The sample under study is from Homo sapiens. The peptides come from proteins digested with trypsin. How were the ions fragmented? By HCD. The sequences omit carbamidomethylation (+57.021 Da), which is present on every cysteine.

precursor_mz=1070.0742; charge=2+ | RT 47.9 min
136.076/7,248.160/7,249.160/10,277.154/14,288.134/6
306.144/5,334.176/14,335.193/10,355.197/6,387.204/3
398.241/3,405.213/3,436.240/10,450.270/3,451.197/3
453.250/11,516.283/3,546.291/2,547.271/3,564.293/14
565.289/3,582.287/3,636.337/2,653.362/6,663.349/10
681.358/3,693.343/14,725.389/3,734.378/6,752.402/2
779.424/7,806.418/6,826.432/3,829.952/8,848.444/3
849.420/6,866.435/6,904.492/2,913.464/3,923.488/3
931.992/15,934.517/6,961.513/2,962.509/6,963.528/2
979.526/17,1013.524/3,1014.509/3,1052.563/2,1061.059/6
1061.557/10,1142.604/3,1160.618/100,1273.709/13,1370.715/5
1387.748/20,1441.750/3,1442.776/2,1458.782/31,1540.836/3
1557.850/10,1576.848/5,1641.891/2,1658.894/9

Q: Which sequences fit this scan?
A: LYGFTVANIPEKIEQTSTK [99%]

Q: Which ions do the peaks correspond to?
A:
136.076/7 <Imm-Y>,248.160/7 <y2>,249.160/10 <a2>,277.154/14 <b2>,288.134/6 <internal-GFT-H2O>
306.144/5 <internal-GFT>,334.176/14 <b3>,335.193/10 <y3>,355.197/6 <internal-PEK>,387.204/3 <?>
398.241/3 <internal-VANI>,405.213/3 <internal-GFTV>,436.240/10 <y4>,450.270/3 <?>,451.197/3 <?>
453.250/11 <?>,516.283/3 <?>,546.291/2 <y5-H2O>,547.271/3 <y5-NH3>,564.293/14 <y5>
565.289/3 <?>,582.287/3 <b5>,636.337/2 <?>,653.362/6 <a6>,663.349/10 <b6-H2O>
681.358/3 <b6>,693.343/14 <y6>,725.389/3 <?>,734.378/6 <b7-H2O>,752.402/2 <b7>
779.424/7 <y14(2+)>,806.418/6 <y7>,826.432/3 <?>,829.952/8 <y15(2+)>,848.444/3 <b8-H2O>
849.420/6 <b8-NH3>,866.435/6 <b8>,904.492/2 <?>,913.464/3 <?>,923.488/3 <y17-NH3(2+)>
931.992/15 <y17(2+)>,934.517/6 <y8>,961.513/2 <b9-H2O>,962.509/6 <b9-NH3>,963.528/2 <?>
979.526/17 <b9>,1013.524/3 <y18(2+)>,1014.509/3 <?>,1052.563/2 <?>,1061.059/6 <precursor-H2O(2+)>
1061.557/10 <precursor-NH3(2+)>,1142.604/3 <y10-H2O>,1160.618/100 <y10>,1273.709/13 <y11>,1370.715/5 <y12-NH3>
1387.748/20 <y12>,1441.750/3 <y13-NH3>,1442.776/2 <?>,1458.782/31 <y13>,1540.836/3 <y14-NH3>
1557.850/10 <y14>,1576.848/5 <?>,1641.891/2 <y15-NH3>,1658.894/9 <y15>

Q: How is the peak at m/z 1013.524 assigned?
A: The peak at m/z 1013.524 is the ion y18(2+), which here means the last 18 residues (YGFTVANIPEKIEQTSTK), charge 2+.

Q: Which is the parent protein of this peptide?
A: Speriolin-like protein (SPATC1L, Q9H0A9), residues 218 to 236.

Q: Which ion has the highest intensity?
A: Identity of m/z 1160.618: y10 - the last 10 residues (PEKIEQTSTK), charge 1+.